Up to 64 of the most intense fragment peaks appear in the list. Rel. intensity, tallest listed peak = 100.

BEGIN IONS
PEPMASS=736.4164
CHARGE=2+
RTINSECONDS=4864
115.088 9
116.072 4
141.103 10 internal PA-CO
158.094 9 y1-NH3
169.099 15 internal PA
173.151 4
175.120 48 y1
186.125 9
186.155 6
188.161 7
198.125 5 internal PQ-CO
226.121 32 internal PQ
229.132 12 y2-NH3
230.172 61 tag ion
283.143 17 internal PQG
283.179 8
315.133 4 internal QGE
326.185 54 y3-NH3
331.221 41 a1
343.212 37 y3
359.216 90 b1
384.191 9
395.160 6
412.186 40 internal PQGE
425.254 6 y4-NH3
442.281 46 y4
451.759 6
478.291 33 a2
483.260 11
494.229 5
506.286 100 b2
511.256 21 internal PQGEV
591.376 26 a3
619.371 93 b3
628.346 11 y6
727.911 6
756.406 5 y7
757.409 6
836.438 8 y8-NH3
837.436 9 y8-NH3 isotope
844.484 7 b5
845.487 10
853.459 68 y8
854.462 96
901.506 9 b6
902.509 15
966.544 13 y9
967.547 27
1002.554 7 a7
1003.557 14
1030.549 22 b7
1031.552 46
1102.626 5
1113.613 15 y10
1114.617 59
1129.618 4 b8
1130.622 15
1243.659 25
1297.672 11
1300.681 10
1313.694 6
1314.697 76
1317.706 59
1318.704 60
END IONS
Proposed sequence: (+229.16)-EFLPQGEVPAR
P(correct): 0.99
PTMs: a TMT 6/10/11-plex tag on the N-terminus
Elemental formula: C64[13C]4H107N16[15N]O19
Theoretical neutral mass: 1470.8034 Da
Precursor mass error: +10.1 ppm
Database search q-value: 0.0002
Protein's organism: Desulfitobacterium hafniense

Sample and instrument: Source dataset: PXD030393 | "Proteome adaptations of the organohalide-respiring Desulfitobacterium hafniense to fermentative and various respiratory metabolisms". Sample origin: Desulfitobacterium hafniense DCB-2. The sample: strain: DCB-2; material: cells; extract: OFF-Gel peptide fraction; fraction: 02. Enzymatic digestion was performed using trypsin. Run on Orbitrap Fusion Lumos, fragmented with HCD.